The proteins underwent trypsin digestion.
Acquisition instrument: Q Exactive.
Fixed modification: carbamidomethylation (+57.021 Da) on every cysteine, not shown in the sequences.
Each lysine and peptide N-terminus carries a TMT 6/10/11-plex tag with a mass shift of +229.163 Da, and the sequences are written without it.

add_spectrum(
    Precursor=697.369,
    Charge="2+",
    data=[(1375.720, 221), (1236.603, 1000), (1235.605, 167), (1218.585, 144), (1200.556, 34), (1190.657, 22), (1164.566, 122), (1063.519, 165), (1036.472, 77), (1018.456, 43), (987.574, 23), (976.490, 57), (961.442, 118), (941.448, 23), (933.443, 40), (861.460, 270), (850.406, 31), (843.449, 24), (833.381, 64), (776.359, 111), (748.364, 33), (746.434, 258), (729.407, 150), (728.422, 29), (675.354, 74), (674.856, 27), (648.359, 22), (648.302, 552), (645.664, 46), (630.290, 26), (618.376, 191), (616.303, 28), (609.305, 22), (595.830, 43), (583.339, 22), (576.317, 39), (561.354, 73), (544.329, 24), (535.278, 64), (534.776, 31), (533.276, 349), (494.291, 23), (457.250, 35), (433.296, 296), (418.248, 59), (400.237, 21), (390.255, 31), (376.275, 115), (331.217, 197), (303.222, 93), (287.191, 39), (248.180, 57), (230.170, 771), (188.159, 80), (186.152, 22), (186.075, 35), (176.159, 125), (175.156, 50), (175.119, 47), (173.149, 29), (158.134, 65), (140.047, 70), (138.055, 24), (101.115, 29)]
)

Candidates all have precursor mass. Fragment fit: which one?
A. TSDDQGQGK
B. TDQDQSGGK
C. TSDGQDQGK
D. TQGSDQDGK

A fits best. Matching the b and y ions to the spectrum gives 16 for A, 6 for B, 12 for C and 6 for D.

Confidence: very strong
Fragment assignments:
376.28,y1+
433.30,y2+
561.35,y3+
618.38,y4+
746.43,y5+
861.46,y6+
976.49,y7+
1063.52,y8+
331.22,b1+
418.25,b2+
533.28,b3+
648.30,b4+
776.36,b5+
833.38,b6+
961.44,b7+
1018.46,b8+
544.33,y3-NH3+
729.41,y5-NH3+
843.45,y6-H2O+
400.24,b2-H2O+
630.29,b4-H2O+
303.22,a1+
390.26,a2+
748.36,a5+
933.44,a7+
230.17,intact tag